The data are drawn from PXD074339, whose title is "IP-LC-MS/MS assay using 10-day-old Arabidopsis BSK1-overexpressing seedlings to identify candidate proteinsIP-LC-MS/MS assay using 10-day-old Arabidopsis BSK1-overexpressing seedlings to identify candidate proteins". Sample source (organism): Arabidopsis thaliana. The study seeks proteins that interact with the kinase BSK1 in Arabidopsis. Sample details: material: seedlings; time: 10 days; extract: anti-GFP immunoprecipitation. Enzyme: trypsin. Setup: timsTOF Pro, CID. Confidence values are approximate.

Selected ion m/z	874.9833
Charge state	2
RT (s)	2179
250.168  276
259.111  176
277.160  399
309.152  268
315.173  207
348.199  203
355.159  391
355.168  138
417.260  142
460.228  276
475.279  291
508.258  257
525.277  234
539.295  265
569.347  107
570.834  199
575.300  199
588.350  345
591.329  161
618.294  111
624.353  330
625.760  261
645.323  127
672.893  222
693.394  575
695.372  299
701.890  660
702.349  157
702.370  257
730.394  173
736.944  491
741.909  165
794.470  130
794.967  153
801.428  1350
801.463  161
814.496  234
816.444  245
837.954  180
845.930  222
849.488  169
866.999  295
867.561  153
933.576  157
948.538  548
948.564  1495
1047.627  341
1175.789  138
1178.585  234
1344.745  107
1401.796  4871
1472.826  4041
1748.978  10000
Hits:
1. YIAPEQVPVKYGGLSK (confidence 90%)
Chemical formula: C82H129N19O23 | Explained intensity: 70% | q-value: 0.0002 | Order not fixed by the main ion series: Y1-I2, P4-E5, P8-K10, Y11-G13, L14-K16
Peak labels: 277.160 -> b2 | 348.199 -> b3 | 355.168 -> int. PEQ | 417.260 -> y8-H2O(2+) | 588.350 -> y11(2+) | 624.353 -> y6 | 701.890 -> b13(2+) | 702.349 -> b6 | 801.428 -> b7 | 948.538 -> y9 | 1047.627 -> y10 | 1401.796 -> y13 | 1472.826 -> y14 | 1748.978 -> precursor